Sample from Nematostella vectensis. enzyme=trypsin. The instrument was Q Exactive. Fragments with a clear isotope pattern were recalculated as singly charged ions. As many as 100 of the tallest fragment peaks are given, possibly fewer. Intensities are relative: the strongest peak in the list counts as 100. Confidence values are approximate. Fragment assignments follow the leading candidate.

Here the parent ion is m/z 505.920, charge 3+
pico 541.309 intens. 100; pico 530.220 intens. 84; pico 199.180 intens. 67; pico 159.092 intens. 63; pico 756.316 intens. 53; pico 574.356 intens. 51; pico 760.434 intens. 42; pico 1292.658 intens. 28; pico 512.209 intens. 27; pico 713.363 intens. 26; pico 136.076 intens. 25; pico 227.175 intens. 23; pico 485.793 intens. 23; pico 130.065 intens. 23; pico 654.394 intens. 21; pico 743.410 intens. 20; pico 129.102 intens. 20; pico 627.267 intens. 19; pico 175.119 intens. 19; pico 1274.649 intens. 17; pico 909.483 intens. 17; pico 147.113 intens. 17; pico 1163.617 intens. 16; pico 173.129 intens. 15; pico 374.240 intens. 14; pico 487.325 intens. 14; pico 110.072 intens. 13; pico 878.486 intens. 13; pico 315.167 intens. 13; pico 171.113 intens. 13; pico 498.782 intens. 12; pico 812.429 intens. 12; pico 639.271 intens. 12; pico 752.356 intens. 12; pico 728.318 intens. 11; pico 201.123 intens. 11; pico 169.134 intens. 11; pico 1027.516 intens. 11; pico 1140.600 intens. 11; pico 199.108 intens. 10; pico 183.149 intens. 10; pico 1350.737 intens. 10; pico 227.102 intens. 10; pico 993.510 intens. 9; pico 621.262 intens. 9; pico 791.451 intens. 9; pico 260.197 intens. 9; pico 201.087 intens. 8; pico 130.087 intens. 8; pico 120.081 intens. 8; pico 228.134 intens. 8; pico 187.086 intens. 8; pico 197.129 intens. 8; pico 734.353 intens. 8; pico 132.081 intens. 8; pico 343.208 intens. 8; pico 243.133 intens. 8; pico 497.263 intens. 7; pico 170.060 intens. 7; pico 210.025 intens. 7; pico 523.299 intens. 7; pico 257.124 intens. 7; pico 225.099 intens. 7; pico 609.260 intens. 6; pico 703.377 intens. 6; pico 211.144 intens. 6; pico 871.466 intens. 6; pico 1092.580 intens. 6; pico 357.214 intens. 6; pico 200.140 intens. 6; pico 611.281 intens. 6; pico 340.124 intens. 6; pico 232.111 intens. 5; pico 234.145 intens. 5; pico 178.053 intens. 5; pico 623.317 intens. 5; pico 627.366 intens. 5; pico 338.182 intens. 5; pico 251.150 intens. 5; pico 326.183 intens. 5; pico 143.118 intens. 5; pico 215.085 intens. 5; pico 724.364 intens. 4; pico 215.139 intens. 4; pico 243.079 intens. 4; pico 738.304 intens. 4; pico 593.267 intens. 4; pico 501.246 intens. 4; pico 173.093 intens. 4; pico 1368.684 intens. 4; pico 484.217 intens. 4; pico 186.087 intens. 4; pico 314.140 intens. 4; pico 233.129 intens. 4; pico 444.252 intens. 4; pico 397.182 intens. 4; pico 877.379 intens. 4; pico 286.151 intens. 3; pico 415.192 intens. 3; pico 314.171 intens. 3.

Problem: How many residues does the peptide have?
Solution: Residues: 12.

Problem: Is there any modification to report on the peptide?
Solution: No modification to report.

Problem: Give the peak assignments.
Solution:
147.11	y1
260.20	y2
374.24	y3
487.33	y4
574.36	y5
760.43	y6
286.15	b2
415.19	b3
530.22	b4
627.27	b5
314.14	b5(2+)
756.32	b6
129.10	y1-H2O
130.09	y1-NH3
357.21	y3-NH3
743.41	y6-NH3
871.47	y7-H2O
1368.68	y11-H2O
397.18	b3-H2O
512.21	b4-H2O
609.26	b5-H2O
738.30	b6-H2O
728.32	a6
315.17	int SLN
501.25	int WSLN
159.09	W immonium

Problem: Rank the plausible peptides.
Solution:
  EREDPEWSLNIK (99%)